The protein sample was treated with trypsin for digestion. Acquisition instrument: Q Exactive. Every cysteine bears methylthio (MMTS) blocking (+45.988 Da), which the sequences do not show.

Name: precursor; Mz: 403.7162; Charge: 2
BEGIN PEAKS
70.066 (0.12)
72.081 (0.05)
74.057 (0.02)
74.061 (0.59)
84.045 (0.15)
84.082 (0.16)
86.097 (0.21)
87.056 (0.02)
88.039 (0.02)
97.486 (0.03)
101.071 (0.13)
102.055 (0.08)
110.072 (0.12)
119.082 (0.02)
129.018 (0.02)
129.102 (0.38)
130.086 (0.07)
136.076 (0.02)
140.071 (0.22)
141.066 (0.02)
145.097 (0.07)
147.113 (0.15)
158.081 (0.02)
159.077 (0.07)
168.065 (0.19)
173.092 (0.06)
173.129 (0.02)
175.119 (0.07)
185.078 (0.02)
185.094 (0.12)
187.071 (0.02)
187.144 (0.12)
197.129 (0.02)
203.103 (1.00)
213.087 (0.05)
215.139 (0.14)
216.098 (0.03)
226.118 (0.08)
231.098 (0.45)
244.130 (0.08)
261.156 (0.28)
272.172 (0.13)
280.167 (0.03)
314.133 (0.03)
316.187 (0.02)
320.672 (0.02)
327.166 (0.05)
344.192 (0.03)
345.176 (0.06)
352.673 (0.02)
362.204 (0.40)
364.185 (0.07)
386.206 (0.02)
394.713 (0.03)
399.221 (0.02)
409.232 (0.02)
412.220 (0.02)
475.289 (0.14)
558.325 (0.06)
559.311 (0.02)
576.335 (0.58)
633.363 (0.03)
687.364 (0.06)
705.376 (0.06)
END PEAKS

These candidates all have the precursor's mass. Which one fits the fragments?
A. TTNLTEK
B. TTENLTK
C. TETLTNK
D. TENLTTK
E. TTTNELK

TETLTNK (C). How many b and y ions does each candidate match? 3 for A, 4 for B, 7 for C, 4 for D and 3 for E.

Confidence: almost certain, 99%
Annotation: 74.06 = a_1; 84.05 = immonium E-H2O; 84.08 = immonium K-NH3; 86.10 = immonium L/I; 87.06 = immonium N; 102.06 = immonium E; 129.10 = y_1-H2O; 130.09 = y_1-NH3; 147.11 = y_1; 187.14 = internal TL-CO; 197.13 = internal TL-H2O; 203.10 = a_2; 213.09 = b_2-H2O; 215.14 = internal TL; 216.10 = internal TN; 231.10 = b_2; 244.13 = y_2-NH3; 261.16 = y_2; 314.13 = b_3-H2O; 316.19 = internal TLT; 344.19 = y_3-H2O; 345.18 = y_3-NH3; 362.20 = y_3; 394.71 = parent-H2O++; 475.29 = y_4; 558.33 = y_5-H2O; 559.31 = y_5-NH3; 576.34 = y_5; 687.36 = y_6-H2O; 705.38 = y_6